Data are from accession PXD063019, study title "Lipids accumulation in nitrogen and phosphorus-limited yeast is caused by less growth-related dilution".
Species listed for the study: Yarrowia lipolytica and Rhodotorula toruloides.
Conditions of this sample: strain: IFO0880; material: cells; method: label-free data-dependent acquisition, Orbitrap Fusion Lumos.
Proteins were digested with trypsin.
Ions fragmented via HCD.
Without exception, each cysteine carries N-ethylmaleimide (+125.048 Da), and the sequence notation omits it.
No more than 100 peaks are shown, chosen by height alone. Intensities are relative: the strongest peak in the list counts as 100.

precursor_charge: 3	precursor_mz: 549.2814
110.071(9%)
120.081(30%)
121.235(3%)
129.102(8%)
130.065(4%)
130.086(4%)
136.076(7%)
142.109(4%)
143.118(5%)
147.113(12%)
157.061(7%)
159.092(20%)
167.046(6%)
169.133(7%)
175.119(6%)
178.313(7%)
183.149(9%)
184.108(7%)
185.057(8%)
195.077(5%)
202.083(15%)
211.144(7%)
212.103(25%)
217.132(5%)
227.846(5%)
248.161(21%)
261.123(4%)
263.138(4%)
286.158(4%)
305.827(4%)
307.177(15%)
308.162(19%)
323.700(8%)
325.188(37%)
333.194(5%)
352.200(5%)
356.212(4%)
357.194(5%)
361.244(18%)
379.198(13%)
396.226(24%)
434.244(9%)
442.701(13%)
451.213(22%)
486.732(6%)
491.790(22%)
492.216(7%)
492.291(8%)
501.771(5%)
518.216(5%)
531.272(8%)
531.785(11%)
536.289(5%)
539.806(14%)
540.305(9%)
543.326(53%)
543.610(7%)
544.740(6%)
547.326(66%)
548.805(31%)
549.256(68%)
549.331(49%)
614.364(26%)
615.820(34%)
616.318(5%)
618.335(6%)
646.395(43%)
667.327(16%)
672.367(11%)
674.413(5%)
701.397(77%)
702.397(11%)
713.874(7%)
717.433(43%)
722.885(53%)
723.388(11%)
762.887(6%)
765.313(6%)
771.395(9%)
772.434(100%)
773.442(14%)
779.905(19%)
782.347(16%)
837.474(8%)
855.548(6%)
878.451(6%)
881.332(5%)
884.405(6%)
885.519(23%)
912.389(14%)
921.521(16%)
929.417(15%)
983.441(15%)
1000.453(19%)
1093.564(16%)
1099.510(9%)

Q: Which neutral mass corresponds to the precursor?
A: Using (m/z − 1.00728) × 3, the mass is 1644.822 Da.

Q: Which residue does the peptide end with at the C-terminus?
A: Lysine (K).

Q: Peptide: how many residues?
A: The peptide is 15 residues long.

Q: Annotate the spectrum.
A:
mz,ion
547.326,y4
722.885,y13^2
646.395,y5
717.433,y6
615.820,y11^2
120.081,imm(F)
248.161,y2
159.092,imm(W)
1000.453,b10
779.905,y14^2
361.244,y3
782.347,b8
1093.564,y10
921.521,y8
929.417,b9
202.083,b2
912.389,b9-NH3
147.113,y1
672.367,y12^2
723.388,y13^2 13C
1099.510,b11
110.071,imm(H)
771.395,y14-NH3^2
185.057,b2-NH3
129.102,y1-H2O
323.700,y5^2
543.610,p-NH3^3
713.874,y13-H2O^2
492.216,b10-NH3^2
765.313,b8-NH3
352.200,internal-TLH
616.318,y11^2 13C
357.194,internal-AVW
286.158,internal-VW
130.086,y1-NH3

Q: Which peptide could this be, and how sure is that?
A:
1. SNTLHGDGFAVWLTK (99%)

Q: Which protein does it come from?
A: RHTO0S25e01310g1_1 (RHTO0S_25e01310g, A0A061BMV2, Rhodotorula toruloides), residues 131 to 145; number of other genes with the same peptide: 2.

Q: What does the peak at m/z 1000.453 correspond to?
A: m/z 1000.453 = b10; the first 10 residues (SNTLHGDGFA), charge 1+.

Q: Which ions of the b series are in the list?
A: b2, b8, b9, b10 and b11.